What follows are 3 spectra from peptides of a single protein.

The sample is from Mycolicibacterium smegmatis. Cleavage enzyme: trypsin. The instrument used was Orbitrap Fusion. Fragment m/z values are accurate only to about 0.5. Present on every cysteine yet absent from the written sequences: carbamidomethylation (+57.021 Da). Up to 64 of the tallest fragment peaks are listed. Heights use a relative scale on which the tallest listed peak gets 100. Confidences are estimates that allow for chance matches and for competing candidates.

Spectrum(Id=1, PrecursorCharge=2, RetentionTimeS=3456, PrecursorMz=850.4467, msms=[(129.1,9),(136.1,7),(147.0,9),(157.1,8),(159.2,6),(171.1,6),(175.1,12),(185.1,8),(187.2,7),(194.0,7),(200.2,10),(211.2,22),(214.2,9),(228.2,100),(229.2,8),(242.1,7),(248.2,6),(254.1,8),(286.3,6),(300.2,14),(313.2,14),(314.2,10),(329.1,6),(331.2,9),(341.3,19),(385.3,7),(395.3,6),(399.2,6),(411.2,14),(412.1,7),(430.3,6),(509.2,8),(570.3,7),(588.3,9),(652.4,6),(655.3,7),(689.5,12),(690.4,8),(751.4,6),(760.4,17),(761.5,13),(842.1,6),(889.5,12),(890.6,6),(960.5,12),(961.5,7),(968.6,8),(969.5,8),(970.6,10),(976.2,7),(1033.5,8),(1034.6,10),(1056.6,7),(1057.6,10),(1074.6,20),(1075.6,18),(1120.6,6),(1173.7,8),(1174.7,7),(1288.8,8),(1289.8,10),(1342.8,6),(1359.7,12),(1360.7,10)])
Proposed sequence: VQIADVNAEATQEALK (99%)
Peak annotations:
| m/z | ion |
|---|---|
| 129.1 | y(1)-H2O |
| 147.0 | y(1) |
| 200.2 | a(2) |
| 211.2 | b(2)-NH3 |
| 228.2 | b(2) |
| 242.1 | y(2)-H2O |
| 313.2 | a(3) or y(3)-H2O |
| 331.2 | y(3) |
| 341.3 | b(3) |
| 395.3 | b(4)-NH3 |
| 509.2 | b(5)-H2O |
| 588.3 | y(5) |
| 689.5 | y(6) |
| 760.4 | y(7) |
| 889.5 | y(8) |
| 890.6 | y(8)+i |
| 960.5 | y(9) |
| 961.5 | y(9)+i |
| 1056.6 | y(10)-H2O |
| 1057.6 | y(10)-NH3 |
| 1074.6 | y(10) |
| 1173.7 | y(11) |
| 1174.7 | y(11)+i |
| 1288.8 | y(12) |
| 1342.8 | y(13)-NH3 |
| 1359.7 | y(13) |
| 1360.7 | y(13)+i |

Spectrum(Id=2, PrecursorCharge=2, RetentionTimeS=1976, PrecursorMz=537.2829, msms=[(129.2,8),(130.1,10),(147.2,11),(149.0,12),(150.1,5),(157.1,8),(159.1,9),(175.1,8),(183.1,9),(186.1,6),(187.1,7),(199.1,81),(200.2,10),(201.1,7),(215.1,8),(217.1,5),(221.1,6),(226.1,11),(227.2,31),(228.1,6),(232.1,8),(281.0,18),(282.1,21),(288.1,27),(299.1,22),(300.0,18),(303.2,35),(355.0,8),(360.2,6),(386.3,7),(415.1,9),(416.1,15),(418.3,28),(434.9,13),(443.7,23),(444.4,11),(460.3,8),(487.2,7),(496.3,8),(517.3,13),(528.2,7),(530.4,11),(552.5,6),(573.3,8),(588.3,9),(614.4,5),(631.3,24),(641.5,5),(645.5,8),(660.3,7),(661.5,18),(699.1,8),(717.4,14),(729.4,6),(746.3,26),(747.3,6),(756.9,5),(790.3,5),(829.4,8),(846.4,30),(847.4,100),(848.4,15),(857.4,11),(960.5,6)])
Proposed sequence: LLTDNVDAGR (99%)
Peak annotations:
| m/z | ion |
|---|---|
| 157.1 | y(1)-H2O |
| 175.1 | y(1) |
| 199.1 | a(2) |
| 215.1 | y(2)-NH3 |
| 227.2 | b(2) |
| 232.1 | y(2) |
| 303.2 | y(3) |
| 418.3 | y(4) |
| 517.3 | y(5) |
| 614.4 | y(6)-NH3 |
| 631.3 | y(6) |
| 729.4 | y(7)-NH3 |
| 746.3 | y(7) |
| 747.3 | y(7)+i |
| 829.4 | y(8)-H2O |
| 847.4 | y(8) |
| 848.4 | y(8)+i |
| 960.5 | y(9) |

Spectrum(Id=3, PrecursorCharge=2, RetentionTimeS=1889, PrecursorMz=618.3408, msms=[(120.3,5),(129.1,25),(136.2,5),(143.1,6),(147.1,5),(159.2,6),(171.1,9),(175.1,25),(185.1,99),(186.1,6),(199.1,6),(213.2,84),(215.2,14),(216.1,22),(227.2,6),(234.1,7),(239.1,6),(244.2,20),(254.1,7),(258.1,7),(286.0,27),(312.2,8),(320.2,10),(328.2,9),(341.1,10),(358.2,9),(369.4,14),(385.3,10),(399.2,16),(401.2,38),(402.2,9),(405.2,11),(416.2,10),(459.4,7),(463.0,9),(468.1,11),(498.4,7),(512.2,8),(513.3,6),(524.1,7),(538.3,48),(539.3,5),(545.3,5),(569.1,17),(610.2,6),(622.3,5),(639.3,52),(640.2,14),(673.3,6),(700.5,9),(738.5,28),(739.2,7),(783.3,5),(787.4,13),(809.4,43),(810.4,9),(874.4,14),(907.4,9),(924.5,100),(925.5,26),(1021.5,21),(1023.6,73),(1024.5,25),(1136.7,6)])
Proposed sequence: VLVDAVTHPER (99%)
Peak annotations:
| m/z | ion |
|---|---|
| 175.1 | y(1) |
| 185.1 | a(2) |
| 213.2 | b(2) |
| 312.2 | b(3) |
| 320.2 | y(5)(2+) |
| 399.2 | a(4) |
| 401.2 | y(3) |
| 402.2 | y(3)+i |
| 405.2 | y(7)(2+) |
| 463.0 | y(8)(2+) |
| 498.4 | b(5) |
| 538.3 | y(4) |
| 539.3 | y(4)+i |
| 569.1 | y(10)(2+) |
| 622.3 | y(5)-NH3 |
| 639.3 | y(5) |
| 640.2 | y(5)+i |
| 738.5 | y(6) |
| 809.4 | y(7) |
| 810.4 | y(7)+i |
| 907.4 | y(8)-NH3 |
| 924.5 | y(8) |
| 925.5 | y(8)+i |
| 1023.6 | y(9) |
| 1024.5 | y(9)+i |
| 1136.7 | y(10) |

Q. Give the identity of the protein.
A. 3-hydroxybutyryl-CoA dehydrogenase (MSMEG_6791, A0R761).

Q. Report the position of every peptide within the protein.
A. VQIADVNAEATQEALK (30-45), VLVDAVTHPER (127-137), LLTDNVDAGR (265-274).

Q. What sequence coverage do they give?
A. Coverage by residue: 37 of 320 (12%).